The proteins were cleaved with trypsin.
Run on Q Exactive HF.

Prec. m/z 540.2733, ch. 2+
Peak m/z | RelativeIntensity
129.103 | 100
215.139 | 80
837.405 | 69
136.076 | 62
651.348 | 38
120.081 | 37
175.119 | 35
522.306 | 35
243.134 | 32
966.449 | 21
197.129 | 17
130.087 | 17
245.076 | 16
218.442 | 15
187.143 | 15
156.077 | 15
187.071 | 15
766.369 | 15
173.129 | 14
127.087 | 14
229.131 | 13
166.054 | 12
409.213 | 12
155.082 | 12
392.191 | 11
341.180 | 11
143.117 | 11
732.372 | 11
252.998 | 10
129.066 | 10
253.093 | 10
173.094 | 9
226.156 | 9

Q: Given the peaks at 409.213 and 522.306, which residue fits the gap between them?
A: A gap of 113.093 fits leucine or isoleucine (L/I), residue mass 113.084.

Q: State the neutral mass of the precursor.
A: It comes to 1078.532 Da, via (m/z − 1.00728) × 2.

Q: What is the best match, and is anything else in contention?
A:
#1 LEADELYAR | very high

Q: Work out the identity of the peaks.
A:
- Imm-Y, 136.076
- y(1), 175.119
- internal AD, 187.071
- a(2), 215.139
- y(2)-NH3, 229.131
- b(2), 243.134
- internal DE, 245.076
- y(3)-NH3, 392.191
- y(3), 409.213
- y(4), 522.306
- y(5), 651.348
- y(6), 766.369
- y(7), 837.405
- y(8), 966.449

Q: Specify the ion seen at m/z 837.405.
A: m/z 837.405 is labelled y(7), which refers to the last 7 residues (ADELYAR), charge 1+.